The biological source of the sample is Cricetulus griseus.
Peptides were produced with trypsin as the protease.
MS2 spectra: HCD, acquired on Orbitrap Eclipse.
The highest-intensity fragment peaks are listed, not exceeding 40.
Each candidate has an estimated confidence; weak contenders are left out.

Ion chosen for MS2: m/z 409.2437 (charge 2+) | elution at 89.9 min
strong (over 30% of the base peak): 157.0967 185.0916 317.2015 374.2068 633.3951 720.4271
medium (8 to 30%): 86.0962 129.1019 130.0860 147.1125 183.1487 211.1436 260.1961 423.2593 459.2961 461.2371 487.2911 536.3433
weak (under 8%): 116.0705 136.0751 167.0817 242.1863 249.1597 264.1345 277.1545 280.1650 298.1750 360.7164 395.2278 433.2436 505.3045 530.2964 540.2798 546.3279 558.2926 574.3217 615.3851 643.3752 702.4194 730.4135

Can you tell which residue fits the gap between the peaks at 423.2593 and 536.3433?
That is a gap of 113.0840, so it matches leucine or isoleucine (L/I) (residue mass 113.0841).

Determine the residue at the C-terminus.
The residue is lysine (K).

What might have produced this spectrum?
PSPLYLK
Assignment confidence: 99%

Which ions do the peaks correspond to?
y5 633.3951, a2 157.0967, b2 185.0916, y6 720.4271, internal PLY 374.2068, y5++ 317.2015, y1 147.1125, y3 423.2593, internal PL 211.1436, y1-H2O 129.1019, L/I immonium 86.0962, y1-NH3 130.0860, y2 260.1961, y4 536.3433, internal PLYL 487.2911, internal SPLY 461.2371, internal PL-CO 183.1487, internal SPL 298.1750, b5 558.2926, b4 395.2278, Y immonium 136.0751, a5 530.2964, internal LY 277.1545, b2-H2O 167.0817, y6-H2O 702.4194, internal LY-CO 249.1597, b3-H2O 264.1345, b5-H2O 540.2798, internal SPL-H2O 280.1650, y2-H2O 242.1863, y6++ 360.7164

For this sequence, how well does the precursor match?
Expected m/z 409.2445; deviation -2.1 ppm.

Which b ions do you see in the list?
b2, b4 and b5.